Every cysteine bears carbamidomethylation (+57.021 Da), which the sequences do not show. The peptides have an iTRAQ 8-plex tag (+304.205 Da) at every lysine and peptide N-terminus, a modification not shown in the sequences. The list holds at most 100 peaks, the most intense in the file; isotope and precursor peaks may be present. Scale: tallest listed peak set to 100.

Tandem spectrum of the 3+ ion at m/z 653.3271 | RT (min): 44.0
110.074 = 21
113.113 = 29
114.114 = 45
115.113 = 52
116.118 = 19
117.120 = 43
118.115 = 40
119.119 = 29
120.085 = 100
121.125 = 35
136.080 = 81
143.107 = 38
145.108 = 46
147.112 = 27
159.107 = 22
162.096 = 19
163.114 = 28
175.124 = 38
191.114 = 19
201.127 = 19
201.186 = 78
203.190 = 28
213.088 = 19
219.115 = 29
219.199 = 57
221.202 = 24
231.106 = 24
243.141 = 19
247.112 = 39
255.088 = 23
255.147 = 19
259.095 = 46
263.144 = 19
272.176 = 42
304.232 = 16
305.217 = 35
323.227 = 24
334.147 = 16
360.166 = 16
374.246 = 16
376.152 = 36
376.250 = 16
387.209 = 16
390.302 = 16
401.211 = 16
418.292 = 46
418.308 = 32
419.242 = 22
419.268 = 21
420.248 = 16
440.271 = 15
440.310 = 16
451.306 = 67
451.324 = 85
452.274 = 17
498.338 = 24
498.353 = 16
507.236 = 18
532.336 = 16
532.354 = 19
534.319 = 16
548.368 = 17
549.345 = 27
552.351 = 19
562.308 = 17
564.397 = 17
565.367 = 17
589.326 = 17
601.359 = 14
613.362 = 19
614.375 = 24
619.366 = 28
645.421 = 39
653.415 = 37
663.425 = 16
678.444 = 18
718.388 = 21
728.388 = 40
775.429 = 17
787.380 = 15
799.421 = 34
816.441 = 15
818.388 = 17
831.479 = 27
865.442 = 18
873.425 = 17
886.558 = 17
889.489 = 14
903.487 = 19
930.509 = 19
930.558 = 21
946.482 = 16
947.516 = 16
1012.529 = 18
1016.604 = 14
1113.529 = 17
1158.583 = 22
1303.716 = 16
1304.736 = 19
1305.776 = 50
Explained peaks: 113.113 (reporter) | 114.114 (reporter) | 115.113 (reporter) | 116.118 (reporter) | 117.120 (reporter) | 118.115 (reporter) | 119.119 (reporter) | 255.147 (y2-NH3+) | 272.176 (y2+) | 390.302 (a1+) | 418.292 (b1+) | 498.338 (y4+) | 532.336 (b2+) | 601.359 (b3-H2O+) | 613.362 (y5+) | 619.366 (b3+) | 728.388 (y6+) | 799.421 (y7+) | 946.482 (y8+) | 1012.529 (b6+) | 1158.583 (y10-H2O+)
Interpretation: INSYTEFADDILPR
Reliability: 99%
PTMs: only the fixed ones
Chemical formula: C81[13C]7H136N21[15N]O28
Calculated mass: 1957.0100 Da
Precursor mass error: -25.8 ppm
Bond coverage: 9 of 13
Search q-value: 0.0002
Order not shown by the fragments: Y4-E6, P13-R14

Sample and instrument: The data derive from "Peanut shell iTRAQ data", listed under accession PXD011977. Biological source: Arachis hypogaea. Enzymatic digestion was performed using trypsin. These spectra were measured on TripleTOF 5600.